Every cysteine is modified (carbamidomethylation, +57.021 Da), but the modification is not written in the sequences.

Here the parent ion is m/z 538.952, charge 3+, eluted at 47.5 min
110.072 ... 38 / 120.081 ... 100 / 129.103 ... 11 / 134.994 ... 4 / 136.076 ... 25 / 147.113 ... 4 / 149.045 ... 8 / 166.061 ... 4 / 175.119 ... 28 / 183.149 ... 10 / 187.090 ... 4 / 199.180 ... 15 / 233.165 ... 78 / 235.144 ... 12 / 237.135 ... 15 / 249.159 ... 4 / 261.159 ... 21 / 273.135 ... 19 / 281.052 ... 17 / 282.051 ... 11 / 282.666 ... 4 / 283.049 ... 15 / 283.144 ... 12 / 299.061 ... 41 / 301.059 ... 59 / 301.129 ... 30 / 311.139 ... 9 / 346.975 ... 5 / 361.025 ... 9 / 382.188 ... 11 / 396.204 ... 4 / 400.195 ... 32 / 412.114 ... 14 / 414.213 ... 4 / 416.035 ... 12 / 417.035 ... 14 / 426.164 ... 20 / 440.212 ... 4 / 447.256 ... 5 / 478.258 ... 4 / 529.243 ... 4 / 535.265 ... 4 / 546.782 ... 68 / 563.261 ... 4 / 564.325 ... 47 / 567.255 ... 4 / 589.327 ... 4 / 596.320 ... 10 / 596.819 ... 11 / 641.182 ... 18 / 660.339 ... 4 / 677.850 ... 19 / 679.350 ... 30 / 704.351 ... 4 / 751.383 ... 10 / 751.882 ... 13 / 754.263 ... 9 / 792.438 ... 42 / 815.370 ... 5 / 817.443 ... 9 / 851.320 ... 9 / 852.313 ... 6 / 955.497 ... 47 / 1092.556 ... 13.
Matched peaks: 110.072 (immonium H), 120.081 (immonium F), 136.076 (immonium Y), 175.119 (y1), 233.165 (a2), 237.135 (int. VH), 261.159 (b2), 273.135 (int. HY-CO), 282.666 (y4++), 283.144 (int. FY-CO), 301.129 (int. HY), 311.139 (int. FY), 400.195 (int. YVH), 414.213 (int. HYI), 478.258 (y7++), 529.243 (int. HYID), 546.782 (y8++), 563.261 (int. YVHY), 564.325 (y4), 596.320 (y9++), 596.819 (y9++ 13C), 677.850 (y10++), 679.350 (y5), 751.383 (y11++), 751.882 (y11++ 13C), 792.438 (y6), 955.497 (y7), 1092.556 (y8)
Putative peptide: LFYVHYIDFNKR
Probability correct: 99%
Modified residues: none
Formula: C79H111N19O18
Theoretical neutral mass: 1613.8354 Da
Intensity explained: 65%
Observed mass: 1613.834 Da
Residues the ladder does not order: F9-K11

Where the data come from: Sample origin: Homo sapiens. Protein cleavage by trypsin. Fragmentation = HCD.